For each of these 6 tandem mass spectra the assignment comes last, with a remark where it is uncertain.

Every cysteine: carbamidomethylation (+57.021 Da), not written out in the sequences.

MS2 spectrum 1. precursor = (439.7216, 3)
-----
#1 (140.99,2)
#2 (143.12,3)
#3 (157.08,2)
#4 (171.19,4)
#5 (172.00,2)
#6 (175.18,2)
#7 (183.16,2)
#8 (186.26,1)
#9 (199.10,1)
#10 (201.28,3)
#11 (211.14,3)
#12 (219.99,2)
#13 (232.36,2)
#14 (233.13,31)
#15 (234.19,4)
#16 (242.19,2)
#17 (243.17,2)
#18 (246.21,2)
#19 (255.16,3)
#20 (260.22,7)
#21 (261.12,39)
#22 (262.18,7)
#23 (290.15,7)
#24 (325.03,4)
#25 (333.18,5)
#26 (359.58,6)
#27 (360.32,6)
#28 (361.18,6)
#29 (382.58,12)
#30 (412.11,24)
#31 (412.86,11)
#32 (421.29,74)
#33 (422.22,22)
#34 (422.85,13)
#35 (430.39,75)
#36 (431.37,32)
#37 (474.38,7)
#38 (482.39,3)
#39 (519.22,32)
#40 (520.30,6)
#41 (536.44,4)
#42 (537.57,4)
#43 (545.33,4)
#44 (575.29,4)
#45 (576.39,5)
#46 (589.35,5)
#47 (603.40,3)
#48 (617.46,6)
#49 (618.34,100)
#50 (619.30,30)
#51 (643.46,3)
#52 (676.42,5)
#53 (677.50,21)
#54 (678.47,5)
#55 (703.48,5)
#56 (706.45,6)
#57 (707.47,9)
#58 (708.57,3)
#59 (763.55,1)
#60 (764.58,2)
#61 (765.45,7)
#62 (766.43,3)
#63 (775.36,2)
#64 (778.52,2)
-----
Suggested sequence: no reliable match

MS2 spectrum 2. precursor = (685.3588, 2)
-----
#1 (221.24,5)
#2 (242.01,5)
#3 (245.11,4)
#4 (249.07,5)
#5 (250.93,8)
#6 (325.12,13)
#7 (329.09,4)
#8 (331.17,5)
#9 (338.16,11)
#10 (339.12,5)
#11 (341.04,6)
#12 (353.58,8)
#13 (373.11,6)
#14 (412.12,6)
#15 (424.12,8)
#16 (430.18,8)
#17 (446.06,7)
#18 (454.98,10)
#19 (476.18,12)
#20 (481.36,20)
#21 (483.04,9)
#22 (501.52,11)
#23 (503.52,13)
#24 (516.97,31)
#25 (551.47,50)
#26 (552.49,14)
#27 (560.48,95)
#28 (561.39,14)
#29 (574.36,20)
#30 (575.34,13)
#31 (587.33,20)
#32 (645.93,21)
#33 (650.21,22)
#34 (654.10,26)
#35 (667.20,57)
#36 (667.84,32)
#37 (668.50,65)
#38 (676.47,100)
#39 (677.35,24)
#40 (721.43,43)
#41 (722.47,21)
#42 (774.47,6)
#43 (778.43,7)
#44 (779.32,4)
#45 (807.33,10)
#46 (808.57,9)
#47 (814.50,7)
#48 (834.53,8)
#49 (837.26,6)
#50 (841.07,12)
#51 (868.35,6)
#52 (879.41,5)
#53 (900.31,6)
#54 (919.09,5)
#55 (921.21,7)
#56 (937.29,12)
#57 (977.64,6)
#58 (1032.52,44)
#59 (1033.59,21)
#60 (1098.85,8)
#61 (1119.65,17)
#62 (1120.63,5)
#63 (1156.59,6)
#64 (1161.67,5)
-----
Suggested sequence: SYSPTLFAQTVR
Certainty: 90%
Matched peaks: b3 at 338.16, y9 2+ at 516.97, y10-H2O 2+ at 551.47, y10 2+ at 560.48, y5 at 574.36, precursor-H2O 2+ at 676.47, y6 at 721.43, y6 M+1 at 722.47, b7-H2O at 778.43, b7-H2O M+1 at 779.32, y7 at 834.53, b9-H2O at 977.64, y9 at 1032.52, y9 M+1 at 1033.59, y10 at 1119.65, y10 M+1 at 1120.63

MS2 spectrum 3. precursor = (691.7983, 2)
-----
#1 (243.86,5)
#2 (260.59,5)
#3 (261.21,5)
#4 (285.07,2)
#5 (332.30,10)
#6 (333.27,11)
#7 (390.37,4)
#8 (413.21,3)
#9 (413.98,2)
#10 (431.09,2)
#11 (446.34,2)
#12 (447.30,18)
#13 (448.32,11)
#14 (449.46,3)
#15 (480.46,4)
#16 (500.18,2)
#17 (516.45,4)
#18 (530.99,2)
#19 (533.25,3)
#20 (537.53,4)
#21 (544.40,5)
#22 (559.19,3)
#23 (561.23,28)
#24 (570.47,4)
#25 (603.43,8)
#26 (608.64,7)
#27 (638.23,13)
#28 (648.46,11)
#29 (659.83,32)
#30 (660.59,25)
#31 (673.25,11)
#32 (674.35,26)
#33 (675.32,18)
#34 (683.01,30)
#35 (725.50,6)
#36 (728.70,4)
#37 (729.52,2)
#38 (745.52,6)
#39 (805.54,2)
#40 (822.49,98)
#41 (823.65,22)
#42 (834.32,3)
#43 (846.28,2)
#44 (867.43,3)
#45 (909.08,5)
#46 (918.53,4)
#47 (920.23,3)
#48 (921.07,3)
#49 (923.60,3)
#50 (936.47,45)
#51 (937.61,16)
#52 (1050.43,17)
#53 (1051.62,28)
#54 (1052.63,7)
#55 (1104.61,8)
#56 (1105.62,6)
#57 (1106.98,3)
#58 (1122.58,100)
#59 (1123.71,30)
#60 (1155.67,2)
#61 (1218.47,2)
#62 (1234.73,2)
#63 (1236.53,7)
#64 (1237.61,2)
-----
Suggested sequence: unidentified

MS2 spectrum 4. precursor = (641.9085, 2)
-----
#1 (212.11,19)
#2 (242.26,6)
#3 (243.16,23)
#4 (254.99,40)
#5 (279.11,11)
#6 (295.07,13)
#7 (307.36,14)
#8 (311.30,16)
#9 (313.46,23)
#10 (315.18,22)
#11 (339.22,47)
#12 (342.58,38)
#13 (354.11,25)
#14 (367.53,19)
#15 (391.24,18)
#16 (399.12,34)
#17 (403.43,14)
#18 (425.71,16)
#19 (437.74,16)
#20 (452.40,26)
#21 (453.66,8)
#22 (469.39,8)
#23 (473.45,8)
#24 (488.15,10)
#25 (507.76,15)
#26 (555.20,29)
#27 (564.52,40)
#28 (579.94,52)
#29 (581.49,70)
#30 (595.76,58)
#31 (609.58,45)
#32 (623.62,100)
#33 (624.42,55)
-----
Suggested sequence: IKPLQSKDILK
Certainty: 35%
Matched peaks: y2-NH3 at 243.16, a3 at 311.30, b3 at 339.22, b4 at 452.40, y4 at 488.15

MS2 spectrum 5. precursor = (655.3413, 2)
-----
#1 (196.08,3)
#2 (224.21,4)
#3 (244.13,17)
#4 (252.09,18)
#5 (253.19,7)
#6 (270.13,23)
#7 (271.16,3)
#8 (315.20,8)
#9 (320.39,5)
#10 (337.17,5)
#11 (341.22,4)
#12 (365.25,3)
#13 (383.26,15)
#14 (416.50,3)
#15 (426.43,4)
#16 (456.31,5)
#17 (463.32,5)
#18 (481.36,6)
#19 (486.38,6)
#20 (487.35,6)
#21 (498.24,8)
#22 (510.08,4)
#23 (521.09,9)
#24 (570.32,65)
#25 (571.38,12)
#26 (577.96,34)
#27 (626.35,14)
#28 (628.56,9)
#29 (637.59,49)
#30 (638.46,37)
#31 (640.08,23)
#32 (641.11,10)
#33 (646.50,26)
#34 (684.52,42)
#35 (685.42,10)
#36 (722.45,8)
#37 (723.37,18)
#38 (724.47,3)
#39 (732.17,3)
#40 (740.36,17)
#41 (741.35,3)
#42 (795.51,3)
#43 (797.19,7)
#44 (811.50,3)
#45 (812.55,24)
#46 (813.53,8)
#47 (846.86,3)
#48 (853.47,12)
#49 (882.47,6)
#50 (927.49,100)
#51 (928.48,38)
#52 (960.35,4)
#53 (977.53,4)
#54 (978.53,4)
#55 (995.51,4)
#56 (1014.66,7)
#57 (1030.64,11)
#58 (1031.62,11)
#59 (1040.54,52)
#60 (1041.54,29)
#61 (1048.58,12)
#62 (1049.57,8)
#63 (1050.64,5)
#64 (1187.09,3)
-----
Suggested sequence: not identified

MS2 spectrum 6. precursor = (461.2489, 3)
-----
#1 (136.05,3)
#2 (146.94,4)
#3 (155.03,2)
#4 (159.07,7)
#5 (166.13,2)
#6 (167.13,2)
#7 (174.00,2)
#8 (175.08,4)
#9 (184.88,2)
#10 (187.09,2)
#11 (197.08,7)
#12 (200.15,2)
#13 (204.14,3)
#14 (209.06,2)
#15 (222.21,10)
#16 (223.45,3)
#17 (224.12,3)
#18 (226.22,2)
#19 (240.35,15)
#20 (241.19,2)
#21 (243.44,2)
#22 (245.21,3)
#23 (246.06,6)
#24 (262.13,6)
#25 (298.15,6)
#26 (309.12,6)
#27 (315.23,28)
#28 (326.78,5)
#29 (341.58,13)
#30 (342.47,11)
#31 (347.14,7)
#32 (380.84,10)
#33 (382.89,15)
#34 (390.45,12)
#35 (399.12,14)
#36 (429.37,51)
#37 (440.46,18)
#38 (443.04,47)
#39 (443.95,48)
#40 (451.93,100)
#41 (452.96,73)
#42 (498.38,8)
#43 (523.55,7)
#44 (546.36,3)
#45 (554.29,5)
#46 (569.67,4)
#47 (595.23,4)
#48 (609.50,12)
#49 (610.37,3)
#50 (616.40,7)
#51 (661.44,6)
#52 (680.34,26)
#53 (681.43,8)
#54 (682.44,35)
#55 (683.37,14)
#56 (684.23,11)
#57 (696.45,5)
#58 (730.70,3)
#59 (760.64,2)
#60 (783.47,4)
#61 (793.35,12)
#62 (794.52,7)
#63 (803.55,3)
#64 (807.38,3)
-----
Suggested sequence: not identified

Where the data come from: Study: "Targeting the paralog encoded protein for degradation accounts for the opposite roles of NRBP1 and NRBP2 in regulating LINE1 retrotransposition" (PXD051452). Taxon: Homo sapiens. The study asks how the paralogous pseudokinases NRBP1 and NRBP2 regulate LINE1 retrotransposition. Endogenous NRBP1/2 was immunoprecipitated from MCF-7 cells with an antibody recognising both proteins and compared with a normal rabbit IgG control, in three replicates, to define the interactome. The proteins had been digested by trypsin. Fragments were measured at unit resolution, so match them within 0.5 m/z.